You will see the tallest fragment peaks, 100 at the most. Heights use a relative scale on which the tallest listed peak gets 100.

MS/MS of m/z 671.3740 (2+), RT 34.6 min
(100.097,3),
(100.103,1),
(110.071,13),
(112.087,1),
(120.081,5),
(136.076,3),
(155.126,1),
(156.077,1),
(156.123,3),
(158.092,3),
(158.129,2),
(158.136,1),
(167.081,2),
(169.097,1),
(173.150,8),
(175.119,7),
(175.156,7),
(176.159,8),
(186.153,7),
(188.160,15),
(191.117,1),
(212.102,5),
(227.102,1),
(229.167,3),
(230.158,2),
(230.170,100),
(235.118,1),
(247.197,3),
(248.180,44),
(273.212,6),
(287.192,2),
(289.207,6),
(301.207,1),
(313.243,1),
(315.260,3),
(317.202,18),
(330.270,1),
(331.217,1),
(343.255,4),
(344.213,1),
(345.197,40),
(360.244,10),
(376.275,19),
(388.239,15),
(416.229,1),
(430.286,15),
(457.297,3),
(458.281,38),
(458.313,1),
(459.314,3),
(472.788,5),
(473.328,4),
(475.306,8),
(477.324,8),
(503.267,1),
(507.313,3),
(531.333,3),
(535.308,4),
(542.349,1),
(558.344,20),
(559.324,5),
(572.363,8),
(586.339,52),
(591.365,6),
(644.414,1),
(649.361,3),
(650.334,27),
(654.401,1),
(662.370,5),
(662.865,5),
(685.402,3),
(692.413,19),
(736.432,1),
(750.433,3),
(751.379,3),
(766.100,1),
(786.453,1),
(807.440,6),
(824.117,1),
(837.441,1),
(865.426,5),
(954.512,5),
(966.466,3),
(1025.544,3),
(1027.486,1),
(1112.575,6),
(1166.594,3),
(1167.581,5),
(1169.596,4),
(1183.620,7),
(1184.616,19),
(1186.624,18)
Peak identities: {"imm F": 120.081, "whole tag": 230.170, "a_1": 289.207, "b_1": 317.202, "a_2": 360.244, "y_1": 376.275, "b_2": 388.239, "y_2-H2O": 459.314, "y_2": 477.324, "a_3": 507.313, "b_3": 535.308, "y_3": 591.365, "b_4": 650.334, "prec-H2O^2+": 662.370, "prec-NH3^2+": 662.865, "y_4": 692.413, "b_5": 751.379, "y_5": 807.440, "b_6": 865.426, "y_6": 954.512, "b_7": 966.466, "y_7": 1025.544}
Proposed peptide: (+229.16)-SAFDTNTK(+229.16)
Probability correct: 99%
Calculated mass: 1340.7342 Da
Share of listed intensity explained: 38%
Cleavages seen: 7 of 7
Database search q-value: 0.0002
Source protein: ABR activator of RhoGEF and GTPase (ABR, A0A669DM99)
Precursor neutral mass: 1340.733 Da

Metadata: Material from Oreochromis niloticus niloticus was analysed. Sample details: fraction: 10. Digestion of the proteins employed trypsin. Instrument: Q Exactive, HCD.